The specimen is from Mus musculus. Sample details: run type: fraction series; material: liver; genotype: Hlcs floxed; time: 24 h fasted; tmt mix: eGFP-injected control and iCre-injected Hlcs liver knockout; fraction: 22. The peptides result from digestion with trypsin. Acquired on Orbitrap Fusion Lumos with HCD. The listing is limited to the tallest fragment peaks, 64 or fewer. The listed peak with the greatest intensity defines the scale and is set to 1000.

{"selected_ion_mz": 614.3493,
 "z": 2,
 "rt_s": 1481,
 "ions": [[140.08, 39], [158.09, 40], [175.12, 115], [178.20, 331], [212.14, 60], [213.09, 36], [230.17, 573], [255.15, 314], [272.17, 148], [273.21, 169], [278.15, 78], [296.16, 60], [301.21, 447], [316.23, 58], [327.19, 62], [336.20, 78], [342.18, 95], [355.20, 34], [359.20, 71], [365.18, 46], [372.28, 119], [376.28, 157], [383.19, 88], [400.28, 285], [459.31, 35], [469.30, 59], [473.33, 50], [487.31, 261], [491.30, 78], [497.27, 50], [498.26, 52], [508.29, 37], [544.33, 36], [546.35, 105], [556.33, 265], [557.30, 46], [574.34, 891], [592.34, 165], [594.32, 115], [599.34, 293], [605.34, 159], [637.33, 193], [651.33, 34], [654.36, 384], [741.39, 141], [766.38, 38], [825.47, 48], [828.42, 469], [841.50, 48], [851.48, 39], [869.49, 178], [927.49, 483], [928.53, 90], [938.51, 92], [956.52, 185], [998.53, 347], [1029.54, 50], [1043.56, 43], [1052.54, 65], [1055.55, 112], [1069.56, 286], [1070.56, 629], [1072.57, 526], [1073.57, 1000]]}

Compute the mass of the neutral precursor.
1226.684 Da, i.e. (m/z − 1.00728) × 2.

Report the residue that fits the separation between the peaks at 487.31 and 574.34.
The two peaks differ by 87.03; this matches serine (S), residue mass 87.03.

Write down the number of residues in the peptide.
Residues: 10.

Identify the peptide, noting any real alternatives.
(tmt)-AVSSPPTSPR (0.99)

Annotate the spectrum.
158.09 y1-NH3
175.12 y1
230.17 intact tag
255.15 y2-NH3
272.17 y2
273.21 a1
278.15 int(PPT-H2O)
296.16 int(PPT)
301.21 b1
342.18 y3-NH3
359.20 y3
372.28 a2
383.19 int(SPPT)
400.28 b2
459.31 a3
469.30 b3-H2O
487.31 b3
546.35 a4
556.33 b4-H2O
557.30 y5
574.34 b4
605.34 prec-H2O^2+
637.33 y6-NH3
654.36 y6
741.39 y7
828.42 y8
841.50 a7
851.48 b7-H2O
869.49 b7
927.49 y9
928.53 a8
938.51 b8-H2O
956.52 b8

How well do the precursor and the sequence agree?
Since the calculated m/z is 614.3484, the error works out to +1.5 ppm.

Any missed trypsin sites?
No site was missed.